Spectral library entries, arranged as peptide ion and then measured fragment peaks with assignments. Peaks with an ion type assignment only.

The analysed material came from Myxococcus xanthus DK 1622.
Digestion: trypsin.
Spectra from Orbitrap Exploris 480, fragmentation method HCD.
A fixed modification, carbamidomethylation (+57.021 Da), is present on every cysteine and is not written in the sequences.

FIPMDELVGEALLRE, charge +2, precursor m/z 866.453
<peaks>
1) 261.160, int 758 <b2>
2) 286.140, int 170 <int(VGE)>
3) 304.162, int 663 <y2>
4) 344.127, int 1857 <int(PMD)>
5) 358.160, int 277 <int(DEL)>
6) 417.247, int 518 <y3>
7) 473.169, int 1832 <int(PMDE)>
8) 530.327, int 562 <y4>
9) 586.253, int 2271 <int(PMDEL)>
10) 601.367, int 1098 <y5>
11) 685.320, int 1633 <int(PMDELV)>
12) 727.371, int 624 <y13-H2O²⁺>
13) 730.412, int 750 <y6>
14) 733.324, int 221 <b6>
15) 736.376, int 10000 <y13²⁺>
16) 787.431, int 5938 <y7>
17) 792.923, int 173 <b14²⁺>
18) 886.499, int 3850 <y8>
19) 999.581, int 1525 <y9>
20) 1128.622, int 1080 <y10>
21) 1243.652, int 2695 <y11>
22) 1374.690, int 1077 <y12>
23) 1471.745, int 5327 <y13>
</peaks>
Estimated probability: 99%

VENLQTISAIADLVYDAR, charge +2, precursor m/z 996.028
<peaks>
1) 343.161, int 3469 <b3>
2) 356.193, int 553 <int(NLQ)>
3) 357.180, int 517 <int(ENL)>
4) 361.185, int 627 <y3>
5) 428.252, int 1029 <a4>
6) 456.244, int 1598 <b4>
7) 485.238, int 464 <int(ENLQ)>
8) 524.244, int 1332 <y4>
9) 566.295, int 225 <b5-H2O>
10) 567.283, int 640 <b5-NH3>
11) 584.303, int 1069 <b5>
12) 623.314, int 942 <y5>
13) 667.340, int 1059 <b6-H2O>
14) 668.322, int 767 <b6-NH3>
15) 685.357, int 903 <b6>
16) 736.399, int 1138 <y6>
17) 759.412, int 266 <y14-H2O²⁺>
18) 780.434, int 960 <b7-H2O>
19) 781.415, int 703 <b7-NH3>
20) 798.440, int 542 <b7>
21) 851.421, int 1622 <y7>
22) 867.468, int 307 <b8-H2O>
23) 922.462, int 3296 <y8>
24) 938.499, int 248 <b9-H2O>
25) 987.017, int 406 <precursor-H2O²⁺>
26) 1035.550, int 3274 <y9>
27) 1052.557, int 230 <b10-NH3>
28) 1106.581, int 2354 <y10>
29) 1175.611, int 228 <y11-H2O>
30) 1193.616, int 10000 <y11>
31) 1306.693, int 3259 <y12>
32) 1407.749, int 5068 <y13>
33) 1517.795, int 389 <y14-H2O>
34) 1518.783, int 649 <y14-NH3>
35) 1535.807, int 2512 <y14>
</peaks>
Estimated probability: 99%

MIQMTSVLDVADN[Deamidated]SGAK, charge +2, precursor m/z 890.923
<peaks>
1) 362.203, int 5989 <y4>
2) 373.191, int 9622 <b3>
3) 477.232, int 3844 <y5>
4) 592.258, int 2385 <y6>
5) 663.288, int 4178 <y7>
6) 759.862, int 3130 <y15-H2O²⁺>
7) 762.366, int 4333 <y8>
8) 877.388, int 7322 <y9>
9) 990.482, int 10000 <y10>
10) 1089.533, int 6248 <y11>
11) 1176.579, int 7204 <y12>
12) 1277.621, int 6433 <y13>
13) 1408.661, int 7652 <y14>
</peaks>
Estimated probability: 98%

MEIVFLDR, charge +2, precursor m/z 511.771
<peaks>
1) 261.090, int 10000 <b2>
2) 273.121, int 336 <y2-NH3>
3) 290.146, int 439 <y2>
4) 374.175, int 1672 <b3>
5) 386.203, int 282 <y3-NH3>
6) 403.230, int 853 <y3>
7) 473.239, int 311 <b4>
8) 533.276, int 298 <y4-NH3>
9) 550.297, int 7231 <y4>
10) 649.366, int 8872 <y5>
11) 762.452, int 9097 <y6>
12) 873.487, int 383 <y7-H2O>
13) 891.493, int 3040 <y7>
</peaks>
Estimated probability: 99%

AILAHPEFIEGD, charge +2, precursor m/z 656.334
<peaks>
1) 302.099, int 3060 <y3-H2O>
2) 320.108, int 1478 <y3>
3) 478.316, int 2059 <a5>
4) 506.310, int 4972 <b5>
5) 732.405, int 1495 <b7>
6) 806.364, int 1018 <y7>
7) 851.476, int 1601 <a8>
8) 879.472, int 10000 <b8>
9) 992.557, int 6891 <b9>
10) 1103.589, int 1156 <b10-H2O>
11) 1121.597, int 5684 <b10>
</peaks>
Estimated probability: 99%